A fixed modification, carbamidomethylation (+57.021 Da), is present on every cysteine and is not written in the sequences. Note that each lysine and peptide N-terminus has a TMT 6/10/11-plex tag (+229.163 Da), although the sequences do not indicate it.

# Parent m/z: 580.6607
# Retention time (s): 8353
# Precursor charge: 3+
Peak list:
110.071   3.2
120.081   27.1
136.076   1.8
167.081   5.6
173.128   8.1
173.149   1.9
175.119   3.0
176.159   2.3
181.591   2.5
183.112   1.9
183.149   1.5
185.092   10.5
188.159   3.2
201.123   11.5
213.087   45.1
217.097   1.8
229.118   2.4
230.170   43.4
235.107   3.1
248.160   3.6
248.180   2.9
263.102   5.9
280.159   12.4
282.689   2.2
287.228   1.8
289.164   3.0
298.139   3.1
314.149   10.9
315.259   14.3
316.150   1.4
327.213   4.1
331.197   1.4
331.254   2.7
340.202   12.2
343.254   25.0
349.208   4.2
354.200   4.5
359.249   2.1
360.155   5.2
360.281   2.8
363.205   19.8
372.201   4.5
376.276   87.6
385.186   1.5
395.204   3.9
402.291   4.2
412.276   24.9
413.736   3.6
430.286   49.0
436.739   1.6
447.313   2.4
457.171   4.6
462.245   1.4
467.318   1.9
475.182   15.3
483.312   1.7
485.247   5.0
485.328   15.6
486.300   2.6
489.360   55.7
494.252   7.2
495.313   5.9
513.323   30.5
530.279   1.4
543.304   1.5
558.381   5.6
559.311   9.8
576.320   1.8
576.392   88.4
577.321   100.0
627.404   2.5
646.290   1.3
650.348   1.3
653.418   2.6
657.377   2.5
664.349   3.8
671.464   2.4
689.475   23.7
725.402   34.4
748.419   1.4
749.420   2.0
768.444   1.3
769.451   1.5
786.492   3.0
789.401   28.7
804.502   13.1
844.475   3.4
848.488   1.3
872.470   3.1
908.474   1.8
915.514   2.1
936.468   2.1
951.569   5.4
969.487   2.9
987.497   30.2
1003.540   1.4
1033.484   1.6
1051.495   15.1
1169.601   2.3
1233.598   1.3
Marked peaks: 376.276 is y1 +K | 489.360 is y2 +L | 576.392 is y3 +S | 689.475 is y4 +L | 804.502 is y5 +D | 951.569 is y6 +F | 343.254 is b1 +I | 430.286 is b2 +S | 577.321 is b3 +M[+15.9949] | 789.401 is b5 +PD | 936.468 is b6 +F | 1051.495 is b7 +D | 359.249 is y1-NH3 | 558.381 is y3-H2O | 671.464 is y4-H2O | 786.492 is y5-H2O | 412.276 is b2-H2O | 513.323 is b3-CH4SO | 559.311 is b3-H2O | 725.402 is b5-CH4SO | 872.470 is b6-CH4SO | 987.497 is b7-CH4SO | 1033.484 is b7-H2O | 1233.598 is b9-H2O | 315.259 is a1 | 402.291 is a2 | 908.474 is a6 | 173.128 is int. LS-CO | 183.112 is int. LS-H2O | 185.092 is int. PD-CO | 201.123 is int. LS | 213.087 is int. PD | 229.118 is int. DL | 235.107 is int. DF-CO | 263.102 is int. DF | 298.139 is int. DLS-H2O | 316.150 is int. DLS | 360.155 is int. PDF | 475.182 is int. PDFD | 120.081 is imm(F) | 230.170 is cleaved tag
Peptide candidates: {"ISM[+15.9949]PDFDLSLK": 0.99}
Formula: C73[13C]8H132N14[15N]2O23S; Monoisotopic mass: 1738.9581 Da; Explained intensity: 80%; Backbone bonds with an ion: 9 of 10

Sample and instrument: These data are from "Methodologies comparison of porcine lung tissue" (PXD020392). Sample origin: Sus scrofa domesticus. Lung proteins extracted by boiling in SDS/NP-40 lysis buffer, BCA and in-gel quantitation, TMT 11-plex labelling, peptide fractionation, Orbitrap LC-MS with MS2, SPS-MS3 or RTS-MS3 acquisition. Sample conditions: material: lung tissue; tmt mix: control and hydrogen sulfide inhalation lung samples; fraction: fraction 4. Digested with trypsin. Instrument: Orbitrap Fusion Lumos (fragmentation by HCD).